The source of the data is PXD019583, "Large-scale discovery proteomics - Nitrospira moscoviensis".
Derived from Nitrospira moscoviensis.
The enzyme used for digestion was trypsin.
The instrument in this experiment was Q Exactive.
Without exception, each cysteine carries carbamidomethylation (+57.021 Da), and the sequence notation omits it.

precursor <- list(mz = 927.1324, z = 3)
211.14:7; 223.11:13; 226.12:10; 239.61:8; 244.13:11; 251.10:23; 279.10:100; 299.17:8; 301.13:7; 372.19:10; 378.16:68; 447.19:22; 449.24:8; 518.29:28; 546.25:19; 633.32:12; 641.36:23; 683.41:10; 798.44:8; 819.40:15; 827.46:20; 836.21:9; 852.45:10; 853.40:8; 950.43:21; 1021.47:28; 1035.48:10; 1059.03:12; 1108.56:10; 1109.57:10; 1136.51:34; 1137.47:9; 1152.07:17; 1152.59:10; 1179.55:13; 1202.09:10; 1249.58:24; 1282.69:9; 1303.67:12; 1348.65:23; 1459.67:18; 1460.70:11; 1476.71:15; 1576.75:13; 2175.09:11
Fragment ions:
| m/z | ion |
|---|---|
| 518.29 | y4 |
| 633.32 | y5 +D |
| 819.40 | y6 +W |
| 950.43 | y7 +M |
| 1021.47 | y8 +A |
| 1136.51 | y9 +D |
| 1249.58 | y10 +I |
| 1348.65 | y11 +V |
| 1476.71 | y12 +Q |
| 852.45 | y14 2+ +KV |
| 1059.03 | y18 2+ |
| 1108.56 | y19 2+ +V |
| 1152.07 | y20 2+ +S |
| 279.10 | b2 +YD |
| 378.16 | b3 +V |
| 1303.67 | b12 |
| 1459.67 | y12-NH3 |
| 546.25 | b5-H2O |
| 1179.55 | b21-H2O 2+ |
| 251.10 | a2 |
| 244.13 | int. DK |
| 299.17 | int. GQL |
Proposed sequence: YDVVSVGQLDKVQVIDAMWDNKEK 99%
Chemical formula: C123H195N31O40S
Precursor error: -5.2 ppm
Intensity explained: 67%
Precursor neutral mass: 2778.375 Da
Order taken from the database: Y1-D2, G7-D10, K11-V12, N21-K24